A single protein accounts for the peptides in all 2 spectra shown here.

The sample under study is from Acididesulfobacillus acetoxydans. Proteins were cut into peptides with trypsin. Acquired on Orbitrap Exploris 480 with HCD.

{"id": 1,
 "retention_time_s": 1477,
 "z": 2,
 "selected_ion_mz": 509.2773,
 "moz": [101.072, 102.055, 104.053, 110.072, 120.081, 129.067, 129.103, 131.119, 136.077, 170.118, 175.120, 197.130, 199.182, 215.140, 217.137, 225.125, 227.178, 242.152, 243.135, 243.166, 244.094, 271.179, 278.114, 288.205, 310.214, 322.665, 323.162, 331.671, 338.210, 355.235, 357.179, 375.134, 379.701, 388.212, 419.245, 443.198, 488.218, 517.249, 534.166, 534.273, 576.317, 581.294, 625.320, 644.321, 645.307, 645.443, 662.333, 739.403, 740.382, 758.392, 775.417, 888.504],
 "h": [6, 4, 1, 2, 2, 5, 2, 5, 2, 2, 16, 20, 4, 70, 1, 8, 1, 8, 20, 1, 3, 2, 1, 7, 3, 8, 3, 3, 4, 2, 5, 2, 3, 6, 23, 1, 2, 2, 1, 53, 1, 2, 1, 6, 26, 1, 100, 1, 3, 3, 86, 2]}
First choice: EIIQDMIR
Certainty: high, 99%
Competing matches: none in contention
Assignments: 101.072 (immonium Q); 102.055 (a1); 104.053 (immonium M); 175.120 (y1); 199.182 (internal II-CO); 215.140 (a2); 225.125 (b2-H2O); 227.178 (internal II); 242.152 (internal IQ); 243.135 (b2); 244.094 (internal QD); 271.179 (y2-NH3); 288.205 (y2); 322.665 (y5-H2O 2+); 331.671 (y5 2+); 338.210 (b3-H2O); 355.235 (internal IIQ); 357.179 (internal IQD); 375.134 (internal QDM); 379.701 (y6-NH3 2+); 388.212 (y6 2+); 419.245 (y3); 488.218 (internal IQDM); 517.249 (y4-NH3); 534.273 (y4); 581.294 (b5-H2O); 644.321 (y5-H2O); 645.307 (y5-NH3); 662.333 (y5); 758.392 (y6-NH3); 775.417 (y6); 888.504 (y7)

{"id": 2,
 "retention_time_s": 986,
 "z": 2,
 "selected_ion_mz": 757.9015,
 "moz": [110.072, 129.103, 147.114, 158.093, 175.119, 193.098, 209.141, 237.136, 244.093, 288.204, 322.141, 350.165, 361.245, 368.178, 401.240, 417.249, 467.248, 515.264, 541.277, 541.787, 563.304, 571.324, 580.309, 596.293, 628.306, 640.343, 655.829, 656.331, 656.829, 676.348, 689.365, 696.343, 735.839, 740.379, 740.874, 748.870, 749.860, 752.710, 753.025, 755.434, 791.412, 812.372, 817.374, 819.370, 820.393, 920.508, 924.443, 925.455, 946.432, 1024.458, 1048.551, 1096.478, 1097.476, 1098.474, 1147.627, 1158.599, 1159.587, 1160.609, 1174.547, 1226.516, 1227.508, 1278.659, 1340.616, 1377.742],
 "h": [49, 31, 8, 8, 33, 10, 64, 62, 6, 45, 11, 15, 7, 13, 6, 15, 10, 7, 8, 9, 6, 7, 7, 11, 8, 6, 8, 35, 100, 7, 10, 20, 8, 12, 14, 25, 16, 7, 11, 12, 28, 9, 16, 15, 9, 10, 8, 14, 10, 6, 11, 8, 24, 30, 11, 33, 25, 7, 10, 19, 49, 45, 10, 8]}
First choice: HVMVEKPMAMTLK
Certainty: high, 99%
Competing matches: none in contention
Assignments: 110.072 (immonium H); 129.103 (y1-H2O); 147.114 (y1); 209.141 (a2); 237.136 (b2); 350.165 (b3-H2O); 361.245 (y3); 368.178 (b3); 467.248 (b4); 596.293 (b5); 628.306 (b11 2+); 676.348 (y6-H2O); 689.365 (y12 2+); 791.412 (y7); 1048.551 (y9); 1147.627 (y10); 1278.659 (y11); 1377.742 (y12)

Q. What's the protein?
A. Myo-inositol 2-dehydrogenase (DEACI_0262, A0A8S0XAA5).

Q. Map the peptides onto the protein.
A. HVMVEKPMAMTLK (96-108), EIIQDMIR (302-309).

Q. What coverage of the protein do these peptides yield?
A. The protein has 354 residues and they cover 21 of them (6%).